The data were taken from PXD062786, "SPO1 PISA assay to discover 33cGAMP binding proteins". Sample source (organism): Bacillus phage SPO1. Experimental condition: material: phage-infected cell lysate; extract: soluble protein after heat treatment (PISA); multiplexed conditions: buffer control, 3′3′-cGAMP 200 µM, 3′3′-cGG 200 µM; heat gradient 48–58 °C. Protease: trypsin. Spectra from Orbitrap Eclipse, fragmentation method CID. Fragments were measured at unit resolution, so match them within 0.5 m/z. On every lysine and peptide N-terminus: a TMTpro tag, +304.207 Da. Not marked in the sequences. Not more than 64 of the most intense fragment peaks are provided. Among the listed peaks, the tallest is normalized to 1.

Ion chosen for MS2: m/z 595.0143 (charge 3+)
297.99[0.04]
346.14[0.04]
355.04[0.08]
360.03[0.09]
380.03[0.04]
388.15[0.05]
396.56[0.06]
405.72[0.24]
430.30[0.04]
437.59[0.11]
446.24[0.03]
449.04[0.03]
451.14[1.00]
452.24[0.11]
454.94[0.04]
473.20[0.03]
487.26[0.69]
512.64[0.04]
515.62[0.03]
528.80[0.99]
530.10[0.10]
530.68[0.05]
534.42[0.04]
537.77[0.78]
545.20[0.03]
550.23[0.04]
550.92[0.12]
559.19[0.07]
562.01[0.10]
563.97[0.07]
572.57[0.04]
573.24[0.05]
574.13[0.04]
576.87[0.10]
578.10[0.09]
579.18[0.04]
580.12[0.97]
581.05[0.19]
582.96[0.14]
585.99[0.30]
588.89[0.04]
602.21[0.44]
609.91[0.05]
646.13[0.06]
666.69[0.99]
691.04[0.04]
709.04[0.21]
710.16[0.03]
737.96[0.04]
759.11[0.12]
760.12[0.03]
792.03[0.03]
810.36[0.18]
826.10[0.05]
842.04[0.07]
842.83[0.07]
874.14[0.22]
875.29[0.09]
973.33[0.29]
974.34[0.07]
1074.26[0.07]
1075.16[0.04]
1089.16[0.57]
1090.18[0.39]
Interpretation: VELLDVTEEK
ID confidence: very high
Modified residues: only the fixed ones | Mass error: -3.4 ppm | Share of listed intensity explained: 71% | Measured neutral mass: 1782.021 Da | Order taken from the database: V1-L3
Fragment assignments: y3^2 (355.04), y4^2 (405.72), b5^2 (437.59), y1 (451.14), y1 iso1 (452.24), b6^2 (487.26), y6^2 (512.64), b7-H2O^2 (528.80), b7^2 (537.77), y2-H2O (562.01), y2 (580.12), y2 iso1 (581.05), b8^2 (602.21), b3 (646.13), b9^2 (666.69), y3 (709.04), y3 iso1 (710.16), b4 (759.11), b4 iso1 (760.12), y4 (810.36), b5 (874.14), b5 iso1 (875.29), b6 (973.33), b6 iso1 (974.34)